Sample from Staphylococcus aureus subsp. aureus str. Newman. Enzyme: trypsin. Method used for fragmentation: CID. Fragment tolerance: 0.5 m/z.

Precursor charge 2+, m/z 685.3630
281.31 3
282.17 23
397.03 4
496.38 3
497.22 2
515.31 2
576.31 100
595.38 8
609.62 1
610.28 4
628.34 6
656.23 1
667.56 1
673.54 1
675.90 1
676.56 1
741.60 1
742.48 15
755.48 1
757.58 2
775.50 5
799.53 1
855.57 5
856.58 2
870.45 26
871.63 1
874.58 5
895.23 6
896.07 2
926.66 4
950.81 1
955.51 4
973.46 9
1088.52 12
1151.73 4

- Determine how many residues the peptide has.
  12 residues.

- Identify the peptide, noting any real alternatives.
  {"SMPQALFVVDPR(+10)": 0.99}

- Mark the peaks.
    282.17 y2
  496.38 y4
  515.31 b5
  576.31 y10^2
  595.38 y5
  610.28 b6-H2O
  628.34 b6
  742.48 y6
  775.50 b7
  855.57 y7
  874.58 b8
  926.66 y8
  955.51 b9-H2O
  973.46 b9
  1088.52 b10
  1151.73 y10

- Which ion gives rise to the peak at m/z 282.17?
  Ion y2 is the peak at m/z 282.17: the last 2 residues (PR), charge 1+.

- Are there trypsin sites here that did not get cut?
  Missed cleavages: none.

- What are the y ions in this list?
  y2, y4, y5, y6, y7, y8 and y10.

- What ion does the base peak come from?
  m/z 576.31 is assigned as y10^2, that is, the last 10 residues (PQALFVVDPR), charge 2+.